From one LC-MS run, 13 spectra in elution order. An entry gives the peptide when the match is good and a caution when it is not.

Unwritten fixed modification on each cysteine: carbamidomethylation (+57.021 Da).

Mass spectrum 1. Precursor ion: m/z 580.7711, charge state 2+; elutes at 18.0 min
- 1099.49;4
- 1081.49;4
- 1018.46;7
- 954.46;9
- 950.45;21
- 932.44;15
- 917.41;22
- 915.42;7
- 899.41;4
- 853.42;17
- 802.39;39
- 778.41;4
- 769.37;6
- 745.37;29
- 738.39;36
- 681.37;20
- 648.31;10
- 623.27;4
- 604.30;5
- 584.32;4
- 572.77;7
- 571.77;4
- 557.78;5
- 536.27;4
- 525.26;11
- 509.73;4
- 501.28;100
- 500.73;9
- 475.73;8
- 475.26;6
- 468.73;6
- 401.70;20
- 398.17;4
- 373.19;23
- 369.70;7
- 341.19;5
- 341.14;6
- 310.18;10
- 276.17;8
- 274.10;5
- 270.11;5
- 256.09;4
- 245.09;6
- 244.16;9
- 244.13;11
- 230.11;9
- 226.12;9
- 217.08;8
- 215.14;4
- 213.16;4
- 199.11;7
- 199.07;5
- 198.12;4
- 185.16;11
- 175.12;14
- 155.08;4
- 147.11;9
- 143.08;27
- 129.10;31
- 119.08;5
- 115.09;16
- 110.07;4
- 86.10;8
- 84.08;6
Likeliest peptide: AATDGPM[Oxidation]PQTR
Chance of being right: 99%
Modifications: oxidation on M7 | Chemical formula: C46H77N15O18S | Monoisotopic mass: 1159.5292 Da | Precursor mass error: -1.3 ppm | Explained intensity: 69% | Cleavages seen: 8 of 10
Assignments: 115.09 = a2; 143.08 = b2; 155.08 = int(GP); 175.12 = y1; 199.07 = int(TD-H2O); 217.08 = int(TD); 226.12 = b3-H2O; 230.11 = int(QT); 244.13 = b3; 245.09 = int(PM[Oxidation]); 256.09 = int(TDG-H2O); 270.11 = int(DGP); 274.10 = int(TDG); 276.17 = y2; 341.14 = b4-H2O; 341.19 = y6-CH4SO 2+; 369.70 = y7-CH4SO 2+; 373.19 = y6 2+; 398.17 = b5-H2O; 401.70 = y7 2+; 500.73 = y9-H2O 2+; 501.28 = y4; 509.73 = y9 2+; 571.77 = precursor-H2O 2+; 584.32 = y5-CH4SO; 648.31 = y5; 681.37 = y6-CH4SO; 738.39 = y7-CH4SO; 745.37 = y6; 802.39 = y7; 853.42 = y8-CH4SO; 899.41 = y8-H2O; 917.41 = y8; 954.46 = y9-CH4SO; 1018.46 = y9

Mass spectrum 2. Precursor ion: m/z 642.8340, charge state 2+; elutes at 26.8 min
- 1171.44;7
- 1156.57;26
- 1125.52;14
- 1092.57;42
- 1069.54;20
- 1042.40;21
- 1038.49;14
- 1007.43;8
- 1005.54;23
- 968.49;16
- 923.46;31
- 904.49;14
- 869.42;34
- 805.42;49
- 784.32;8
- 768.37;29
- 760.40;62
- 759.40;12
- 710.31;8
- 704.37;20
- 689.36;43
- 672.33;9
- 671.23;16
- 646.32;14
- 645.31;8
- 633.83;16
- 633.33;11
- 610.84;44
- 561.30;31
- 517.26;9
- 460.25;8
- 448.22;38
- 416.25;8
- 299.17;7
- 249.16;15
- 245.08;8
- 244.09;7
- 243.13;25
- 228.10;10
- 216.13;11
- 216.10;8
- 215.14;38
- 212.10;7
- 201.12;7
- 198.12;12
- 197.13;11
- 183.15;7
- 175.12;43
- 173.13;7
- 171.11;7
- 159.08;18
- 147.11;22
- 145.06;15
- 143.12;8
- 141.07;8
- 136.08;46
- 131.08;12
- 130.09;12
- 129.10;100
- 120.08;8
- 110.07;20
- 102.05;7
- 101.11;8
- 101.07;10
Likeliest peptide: KSTVTGVE[Methyl]M[Oxidation]FR
Chance of being right: 85%
Modifications: methylation on E8 and oxidation on M9 | Chemical formula: C55H93N15O18S | Monoisotopic mass: 1283.6544 Da | Precursor mass error: -0.7 ppm | Explained intensity: 35% | Cleavages seen: 6 of 10
Assignments: 101.11 = a1; 120.08 = imm(F); 175.12 = y1; 198.12 = b2-H2O; 216.13 = b2; 299.17 = b3-H2O; 416.25 = b4; 610.84 = precursor-CH4SO 2+; 633.83 = precursor-H2O 2+; 704.37 = y6-CH4SO; 768.37 = y6; 805.42 = y7-CH4SO; 869.42 = y7; 904.49 = y8-CH4SO; 968.49 = y8; 1005.54 = y9-CH4SO; 1069.54 = y9; 1092.57 = y10-CH4SO; 1156.57 = y10

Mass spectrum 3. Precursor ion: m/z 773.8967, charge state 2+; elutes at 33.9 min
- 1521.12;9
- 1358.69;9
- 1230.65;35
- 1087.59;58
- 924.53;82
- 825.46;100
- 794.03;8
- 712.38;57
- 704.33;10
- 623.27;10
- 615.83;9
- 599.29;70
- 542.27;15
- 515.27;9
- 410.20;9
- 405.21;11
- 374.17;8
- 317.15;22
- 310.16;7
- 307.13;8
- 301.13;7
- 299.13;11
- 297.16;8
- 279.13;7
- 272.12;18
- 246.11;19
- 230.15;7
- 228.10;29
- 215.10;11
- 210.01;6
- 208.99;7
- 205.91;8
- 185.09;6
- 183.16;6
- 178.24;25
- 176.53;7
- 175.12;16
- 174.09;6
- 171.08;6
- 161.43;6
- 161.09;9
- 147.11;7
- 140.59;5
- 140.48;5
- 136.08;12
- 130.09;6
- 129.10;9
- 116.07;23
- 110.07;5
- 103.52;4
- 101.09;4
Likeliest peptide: STGAE[Methyl]YVILGHSE[Methyl]R
Chance of being right: 90%
Modifications: methylation on E5 and methylation on E13 | Chemical formula: C67H107N19O23 | Monoisotopic mass: 1545.7787 Da | Precursor mass error: +0.1 ppm | Explained intensity: 74% | Cleavages seen: 10 of 13
Assignments: 110.07 = imm(H); 136.08 = imm(Y); 161.09 = a2; 171.08 = b2-H2O; 175.12 = y1; 215.10 = int(AE[Methyl]); 228.10 = b3-H2O; 246.11 = b3; 272.12 = int(GAE[Methyl]); 279.13 = int(E[Methyl]Y-CO); 299.13 = b4-H2O; 307.13 = int(E[Methyl]Y); 317.15 = b4; 405.21 = y3; 542.27 = y4; 599.29 = y5; 615.83 = y10 2+; 623.27 = b6; 704.33 = b7-H2O; 712.38 = y6; 825.46 = y7; 924.53 = y8; 1087.59 = y9; 1230.65 = y10

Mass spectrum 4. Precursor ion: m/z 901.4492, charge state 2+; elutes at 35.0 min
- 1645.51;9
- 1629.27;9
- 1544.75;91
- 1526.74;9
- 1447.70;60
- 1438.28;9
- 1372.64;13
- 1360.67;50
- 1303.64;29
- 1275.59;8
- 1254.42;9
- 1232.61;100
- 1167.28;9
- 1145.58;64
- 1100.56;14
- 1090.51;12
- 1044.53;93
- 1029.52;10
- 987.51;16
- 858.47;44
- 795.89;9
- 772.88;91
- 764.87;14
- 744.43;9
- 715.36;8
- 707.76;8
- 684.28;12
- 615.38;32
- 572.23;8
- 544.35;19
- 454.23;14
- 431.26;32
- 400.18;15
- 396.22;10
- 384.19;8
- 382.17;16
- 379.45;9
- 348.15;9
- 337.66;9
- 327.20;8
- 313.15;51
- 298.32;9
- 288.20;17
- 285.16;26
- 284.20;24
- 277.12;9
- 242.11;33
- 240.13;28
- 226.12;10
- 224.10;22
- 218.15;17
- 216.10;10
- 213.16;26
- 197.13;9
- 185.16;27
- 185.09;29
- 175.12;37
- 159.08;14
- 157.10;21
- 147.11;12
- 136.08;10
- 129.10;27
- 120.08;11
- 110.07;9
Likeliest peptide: ASVPSGASTGENEALE[Methyl]LR
Chance of being right: 90%
Modifications: methylation on E16 | Chemical formula: C74H124N22O30 | Monoisotopic mass: 1800.8854 Da | Precursor mass error: -0.8 ppm | Explained intensity: 69% | Cleavages seen: 16 of 17
Assignments: 157.10 = int(PS-CO); 159.08 = b2; 175.12 = y1; 185.09 = int(PS); 197.13 = int(VP); 216.10 = int(SGA); 224.10 = int(PSG-H2O); 240.13 = b3-H2O; 242.11 = int(PSG); 288.20 = y2; 313.15 = int(PSGA); 400.18 = int(PSGAS); 431.26 = y3; 544.35 = y4; 615.38 = y5; 744.43 = y6; 772.88 = y15 2+; 858.47 = y7; 987.51 = y8; 1044.53 = y9; 1145.58 = y10; 1232.61 = y11; 1303.64 = y12; 1360.67 = y13; 1447.70 = y14; 1526.74 = y15-H2O; 1544.75 = y15

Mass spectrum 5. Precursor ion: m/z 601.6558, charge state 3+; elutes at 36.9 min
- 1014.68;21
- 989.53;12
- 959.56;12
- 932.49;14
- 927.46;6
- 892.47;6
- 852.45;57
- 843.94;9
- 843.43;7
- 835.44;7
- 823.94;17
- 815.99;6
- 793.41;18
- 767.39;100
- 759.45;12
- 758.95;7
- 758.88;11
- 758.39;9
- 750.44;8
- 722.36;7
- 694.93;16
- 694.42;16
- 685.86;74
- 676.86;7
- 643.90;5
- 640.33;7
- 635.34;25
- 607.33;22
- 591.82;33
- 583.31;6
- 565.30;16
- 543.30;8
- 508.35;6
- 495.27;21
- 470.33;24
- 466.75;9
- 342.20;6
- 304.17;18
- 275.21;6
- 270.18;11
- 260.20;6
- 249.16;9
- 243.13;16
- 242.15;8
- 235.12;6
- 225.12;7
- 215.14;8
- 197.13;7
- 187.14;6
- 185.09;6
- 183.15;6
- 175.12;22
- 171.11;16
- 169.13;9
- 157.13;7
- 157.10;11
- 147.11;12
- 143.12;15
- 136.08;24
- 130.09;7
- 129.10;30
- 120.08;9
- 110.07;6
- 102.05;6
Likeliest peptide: not identified

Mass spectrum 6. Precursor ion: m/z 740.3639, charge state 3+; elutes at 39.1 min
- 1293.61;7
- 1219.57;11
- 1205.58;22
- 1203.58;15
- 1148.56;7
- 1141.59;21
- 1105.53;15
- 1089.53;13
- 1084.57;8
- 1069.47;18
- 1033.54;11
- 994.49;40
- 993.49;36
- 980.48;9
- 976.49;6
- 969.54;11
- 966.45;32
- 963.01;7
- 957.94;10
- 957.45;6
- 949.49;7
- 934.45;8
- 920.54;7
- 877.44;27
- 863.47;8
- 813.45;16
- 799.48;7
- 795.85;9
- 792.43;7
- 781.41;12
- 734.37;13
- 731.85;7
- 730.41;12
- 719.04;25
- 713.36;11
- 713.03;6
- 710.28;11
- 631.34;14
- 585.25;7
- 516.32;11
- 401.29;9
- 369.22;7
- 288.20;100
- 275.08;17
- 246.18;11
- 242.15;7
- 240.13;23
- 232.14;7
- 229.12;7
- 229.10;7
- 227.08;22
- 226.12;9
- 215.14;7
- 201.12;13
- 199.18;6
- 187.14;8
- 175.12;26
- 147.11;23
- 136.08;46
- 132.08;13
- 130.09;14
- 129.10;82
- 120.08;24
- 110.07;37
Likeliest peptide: unidentified

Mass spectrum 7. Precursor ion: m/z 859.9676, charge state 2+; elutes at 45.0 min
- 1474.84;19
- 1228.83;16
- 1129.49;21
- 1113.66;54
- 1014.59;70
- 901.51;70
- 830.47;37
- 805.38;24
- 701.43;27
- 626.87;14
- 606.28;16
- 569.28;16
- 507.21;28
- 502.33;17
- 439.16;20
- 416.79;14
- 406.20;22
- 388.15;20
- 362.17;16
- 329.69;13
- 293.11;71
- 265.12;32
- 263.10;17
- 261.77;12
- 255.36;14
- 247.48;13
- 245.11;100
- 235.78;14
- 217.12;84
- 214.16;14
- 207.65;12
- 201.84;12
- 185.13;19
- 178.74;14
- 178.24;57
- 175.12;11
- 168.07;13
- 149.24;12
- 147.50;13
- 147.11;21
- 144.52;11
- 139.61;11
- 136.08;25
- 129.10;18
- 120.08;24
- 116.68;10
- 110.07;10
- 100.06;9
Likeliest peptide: TE[Methyl]FDVVLAEAGANKLK
Chance of being right: 90%
Modifications: methylation on E2 | Chemical formula: C77H127N19O25 | Monoisotopic mass: 1717.9251 Da | Precursor mass error: -2.6 ppm | Explained intensity: 51% | Cleavages seen: 9 of 15
Assignments: 120.08 = imm(F); 129.10 = y1-H2O; 147.11 = y1; 185.13 = int(LA); 217.12 = a2; 245.11 = b2; 263.10 = int(FD); 362.17 = int(FDV); 502.33 = y4; 507.21 = b4; 606.28 = b5; 701.43 = y7; 830.47 = y8; 901.51 = y9; 1014.59 = y10; 1113.66 = y11

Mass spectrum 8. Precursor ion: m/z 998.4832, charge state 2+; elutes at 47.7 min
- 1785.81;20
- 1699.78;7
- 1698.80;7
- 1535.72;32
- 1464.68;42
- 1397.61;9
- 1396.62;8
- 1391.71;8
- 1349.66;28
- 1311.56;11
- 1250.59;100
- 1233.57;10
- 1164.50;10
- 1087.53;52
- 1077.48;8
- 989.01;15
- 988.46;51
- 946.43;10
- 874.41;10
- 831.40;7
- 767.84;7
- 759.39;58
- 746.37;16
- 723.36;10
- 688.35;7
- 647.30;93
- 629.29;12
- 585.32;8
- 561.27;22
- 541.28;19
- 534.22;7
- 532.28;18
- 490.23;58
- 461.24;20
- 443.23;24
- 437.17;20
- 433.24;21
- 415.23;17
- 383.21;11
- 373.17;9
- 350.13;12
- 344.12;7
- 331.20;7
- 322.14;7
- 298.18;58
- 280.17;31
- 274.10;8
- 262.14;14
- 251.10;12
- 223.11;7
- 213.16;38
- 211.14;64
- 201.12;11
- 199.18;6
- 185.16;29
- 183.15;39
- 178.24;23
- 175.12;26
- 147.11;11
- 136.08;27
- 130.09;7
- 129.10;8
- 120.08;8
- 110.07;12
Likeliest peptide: [Delta:H(2)C(2)]-LASYADVYVNDAFGTAHR
Chance of being right: 90%
Modifications: an acetaldehyde adduct on the N-terminus | Monoisotopic mass: 1994.9486 Da | Precursor mass error: +1.6 ppm | Explained intensity: 70% | Cleavages seen: 14 of 17
Assignments: 110.07 = imm(H); 120.08 = imm(F); 136.08 = imm(Y); 175.12 = y1; 183.15 = a2; 211.14 = b2; 223.11 = int(SY-CO); 251.10 = int(SY); 280.17 = b3-H2O; 298.18 = b3; 322.14 = int(ASY); 350.13 = int(YAD); 383.21 = y3; 433.24 = a4; 437.17 = int(SYAD); 443.23 = b4-H2O; 461.24 = b4; 532.28 = b5; 541.28 = y5; 629.29 = b6-H2O; 647.30 = b6; 688.35 = y6; 746.37 = b7; 759.39 = y7; 874.41 = y8; 988.46 = y9; 1087.53 = y10; 1233.57 = y11-NH3; 1250.59 = y11; 1349.66 = y12; 1464.68 = y13; 1535.72 = y14; 1785.81 = y16

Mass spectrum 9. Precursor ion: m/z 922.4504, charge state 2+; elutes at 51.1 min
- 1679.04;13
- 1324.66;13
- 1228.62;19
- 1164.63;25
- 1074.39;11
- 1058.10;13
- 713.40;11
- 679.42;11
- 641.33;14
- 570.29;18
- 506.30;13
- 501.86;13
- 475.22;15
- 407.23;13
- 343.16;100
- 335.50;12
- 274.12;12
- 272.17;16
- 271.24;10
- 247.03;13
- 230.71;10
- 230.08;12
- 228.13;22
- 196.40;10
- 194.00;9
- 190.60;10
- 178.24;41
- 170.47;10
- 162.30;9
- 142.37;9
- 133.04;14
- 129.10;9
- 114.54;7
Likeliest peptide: INDLCPVDYLAYM[Oxidation]LK
Chance of being right: 90%
Modifications: oxidation on M13 | Chemical formula: C83H130N18O25S2 | Monoisotopic mass: 1842.8896 Da | Precursor mass error: -1.8 ppm | Explained intensity: 51% | Cleavages seen: 6 of 14
Assignments: 129.10 = y1-H2O; 133.04 = imm(C(cam)); 228.13 = b2; 343.16 = b3; 407.23 = y3; 475.22 = int(PVDY); 506.30 = y4-CH4SO; 570.29 = y4; 641.33 = y5; 1164.63 = y10-CH4SO; 1228.62 = y10; 1324.66 = y11-CH4SO

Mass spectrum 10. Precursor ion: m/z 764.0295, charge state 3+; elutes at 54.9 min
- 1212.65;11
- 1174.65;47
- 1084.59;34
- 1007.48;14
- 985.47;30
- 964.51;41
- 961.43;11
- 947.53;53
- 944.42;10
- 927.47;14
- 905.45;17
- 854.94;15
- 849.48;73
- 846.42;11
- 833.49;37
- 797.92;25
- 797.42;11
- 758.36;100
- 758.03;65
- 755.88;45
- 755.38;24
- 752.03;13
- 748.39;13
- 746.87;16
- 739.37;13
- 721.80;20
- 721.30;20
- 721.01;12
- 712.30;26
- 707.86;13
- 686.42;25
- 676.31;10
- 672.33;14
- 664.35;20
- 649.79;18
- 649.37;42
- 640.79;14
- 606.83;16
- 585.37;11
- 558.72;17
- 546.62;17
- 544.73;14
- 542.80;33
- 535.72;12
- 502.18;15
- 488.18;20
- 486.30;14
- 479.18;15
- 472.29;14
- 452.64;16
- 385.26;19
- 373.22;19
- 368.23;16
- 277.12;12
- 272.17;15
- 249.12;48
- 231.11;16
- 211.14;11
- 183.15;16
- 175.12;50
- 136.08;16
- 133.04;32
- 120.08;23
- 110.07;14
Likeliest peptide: EFCTDVNVLPIDSIYTPIR with a calcium ion in place of two protons (+37.947 Da) (unlocalised)
Chance of being right: 90%
Assignments: 120.08 = imm(F); 133.04 = imm(C(cam)); 136.08 = imm(Y); 175.12 = y1; 183.15 = int(LP-CO); 211.14 = int(LP); 249.12 = a2; 277.12 = b2; 368.23 = y3-NH3; 373.22 = y6-NH3 2+; 385.26 = y3; 486.30 = y4; 649.37 = y5; 721.01 = y18 3+; 758.03 = precursor-H2O 3+; 758.36 = precursor-NH3 3+; 849.48 = y7; 927.47 = y16 2+; 964.51 = y8; 1007.48 = y17 2+; 1174.65 = y10

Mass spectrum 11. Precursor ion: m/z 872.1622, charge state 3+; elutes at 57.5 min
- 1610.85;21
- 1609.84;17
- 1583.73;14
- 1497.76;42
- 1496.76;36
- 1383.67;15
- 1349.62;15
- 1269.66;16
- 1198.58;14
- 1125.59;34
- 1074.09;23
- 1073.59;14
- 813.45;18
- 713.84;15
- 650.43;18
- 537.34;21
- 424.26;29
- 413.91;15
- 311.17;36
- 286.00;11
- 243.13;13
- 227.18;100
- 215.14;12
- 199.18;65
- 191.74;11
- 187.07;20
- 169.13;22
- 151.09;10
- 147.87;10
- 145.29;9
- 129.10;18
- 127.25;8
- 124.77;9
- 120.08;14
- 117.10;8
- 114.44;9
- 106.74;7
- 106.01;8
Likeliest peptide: no reliable match

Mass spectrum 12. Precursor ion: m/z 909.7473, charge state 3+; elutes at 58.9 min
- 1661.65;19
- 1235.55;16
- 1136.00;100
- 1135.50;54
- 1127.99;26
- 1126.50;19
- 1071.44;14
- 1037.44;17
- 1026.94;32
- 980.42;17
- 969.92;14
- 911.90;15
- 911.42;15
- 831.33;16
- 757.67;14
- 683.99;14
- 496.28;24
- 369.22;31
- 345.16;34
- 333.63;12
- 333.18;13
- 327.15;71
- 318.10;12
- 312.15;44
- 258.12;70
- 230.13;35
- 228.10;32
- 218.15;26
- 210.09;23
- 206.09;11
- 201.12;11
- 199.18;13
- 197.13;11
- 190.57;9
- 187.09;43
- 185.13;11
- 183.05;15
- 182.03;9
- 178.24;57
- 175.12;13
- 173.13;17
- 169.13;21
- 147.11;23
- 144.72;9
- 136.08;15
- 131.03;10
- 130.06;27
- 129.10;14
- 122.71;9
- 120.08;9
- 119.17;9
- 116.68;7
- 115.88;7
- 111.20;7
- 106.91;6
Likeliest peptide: AWSIPVDIALPCAFQNELSEDDAK with a calcium ion in place of two protons (+37.947 Da); the site is not settled
Chance of being right: 40%
Assignments: 120.08 = imm(F); 129.10 = y1-H2O; 147.11 = y1; 201.12 = y2-NH3; 218.15 = y2; 230.13 = a2; 258.12 = b2; 312.15 = int(PVD); 327.15 = b3-H2O; 333.18 = y3; 345.16 = b3; 496.28 = int(PVDIA); 831.33 = y14 2+; 1037.44 = y18 2+; 1126.50 = y20-H2O 2+; 1135.50 = y20 2+; 1136.00 = y20 2+ isotope; 1235.55 = y22 2+; 1661.65 = y14

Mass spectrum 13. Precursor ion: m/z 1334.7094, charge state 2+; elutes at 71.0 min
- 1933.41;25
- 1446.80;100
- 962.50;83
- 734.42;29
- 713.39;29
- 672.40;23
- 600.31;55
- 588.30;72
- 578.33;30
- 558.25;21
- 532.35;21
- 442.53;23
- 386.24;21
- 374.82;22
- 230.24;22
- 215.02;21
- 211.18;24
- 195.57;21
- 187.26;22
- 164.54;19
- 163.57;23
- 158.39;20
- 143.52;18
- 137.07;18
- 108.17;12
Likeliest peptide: [Delta:H(2)C(2)]-VLFSDLNFM[Oxidation]LPPNGIVGVIGPNGAGK
Chance of being right: 40%
Assignments: 211.18 = a2; 386.24 = b3; 578.33 = int(PPNGIV); 588.30 = b5; 600.31 = y7; 713.39 = y8; 962.50 = b8; 1446.80 = y16

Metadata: The sample originates from Prevotella intermedia ATCC 25611 = DSM 20706. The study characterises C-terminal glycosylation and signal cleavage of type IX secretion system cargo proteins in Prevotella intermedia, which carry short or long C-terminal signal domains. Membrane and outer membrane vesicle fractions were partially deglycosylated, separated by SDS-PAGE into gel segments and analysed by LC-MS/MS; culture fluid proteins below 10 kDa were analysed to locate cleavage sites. Sample details: strain: ATCC 25611; medium: brain-heart infusion and tryptic soy broth with hemin, vitamin K and cysteine; time: 24 h growth. The digest was prepared with trypsin. Instrument for these spectra: Orbitrap Fusion Lumos.